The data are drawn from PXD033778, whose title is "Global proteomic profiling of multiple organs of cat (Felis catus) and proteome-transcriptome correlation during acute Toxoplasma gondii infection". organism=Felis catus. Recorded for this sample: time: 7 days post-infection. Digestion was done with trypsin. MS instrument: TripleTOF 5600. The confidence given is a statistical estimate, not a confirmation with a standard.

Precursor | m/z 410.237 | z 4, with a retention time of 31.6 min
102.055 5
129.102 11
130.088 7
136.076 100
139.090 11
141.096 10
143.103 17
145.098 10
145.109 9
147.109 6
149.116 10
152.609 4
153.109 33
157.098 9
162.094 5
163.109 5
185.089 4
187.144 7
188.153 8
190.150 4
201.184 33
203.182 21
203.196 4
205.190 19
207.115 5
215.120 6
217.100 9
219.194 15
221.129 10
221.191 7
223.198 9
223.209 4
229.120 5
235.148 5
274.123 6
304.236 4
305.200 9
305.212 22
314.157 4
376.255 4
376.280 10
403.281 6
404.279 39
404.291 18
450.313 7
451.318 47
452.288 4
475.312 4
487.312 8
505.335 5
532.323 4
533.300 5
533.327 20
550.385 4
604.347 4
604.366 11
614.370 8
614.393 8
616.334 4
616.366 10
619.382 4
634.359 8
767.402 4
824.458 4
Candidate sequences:
  [iTRAQ8plex]-VTEGSFVYK[iTRAQ8plex] [0.50]
  [iTRAQ8plex]-VETFSGVYK[iTRAQ8plex] [0.10]
Identified fragments (top candidate):
102.055: E immonium
136.076: Y immonium
305.212: cleaved tag
376.280: a1
404.279: b1
451.318: y1
487.312: b2-H2O
505.335: b2
614.370: y2
616.366: b3-H2O